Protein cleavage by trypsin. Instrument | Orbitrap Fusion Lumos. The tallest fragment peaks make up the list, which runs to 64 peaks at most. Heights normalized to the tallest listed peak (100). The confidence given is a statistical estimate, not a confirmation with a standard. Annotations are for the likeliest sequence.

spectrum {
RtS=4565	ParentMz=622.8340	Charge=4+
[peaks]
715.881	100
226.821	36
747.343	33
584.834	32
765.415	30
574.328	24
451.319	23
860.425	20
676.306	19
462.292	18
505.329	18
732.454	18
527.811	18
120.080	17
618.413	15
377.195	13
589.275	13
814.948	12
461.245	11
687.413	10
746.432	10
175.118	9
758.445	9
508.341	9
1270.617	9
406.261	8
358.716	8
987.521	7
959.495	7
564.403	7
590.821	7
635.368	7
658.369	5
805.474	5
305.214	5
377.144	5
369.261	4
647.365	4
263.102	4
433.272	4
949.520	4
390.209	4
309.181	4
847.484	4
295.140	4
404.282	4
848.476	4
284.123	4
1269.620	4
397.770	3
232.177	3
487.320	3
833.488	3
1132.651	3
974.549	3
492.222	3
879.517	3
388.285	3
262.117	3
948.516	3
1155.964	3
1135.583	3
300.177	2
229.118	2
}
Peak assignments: {"715.881": "b7++", "747.343": "y7+", "584.834": "b5++", "765.415": "b8++", "860.425": "y8+", "676.306": "y6+", "462.292": "b3++", "527.811": "b4++", "120.080": "Imm-F", "377.195": "y3+", "589.275": "y5+", "814.948": "b9++", "175.118": "y1+", "959.495": "y9+", "658.369": "b6++", "305.214": "cleaved tag", "377.144": "internal NFD", "369.261": "b1++", "263.102": "internal FD", "295.140": "y5++", "284.123": "internal PDA", "397.770": "b2++", "492.222": "y4+", "262.117": "internal NF"}
Sequences that fit:
1. (+304.21)-K(+304.21)GEMNFDVVIASPDAMR 99%
Mass error: -1.7 ppm | Bond coverage: 15 of 16 | Neutral mass: 2487.307 Da | Order not shown by the fragments: A15-M16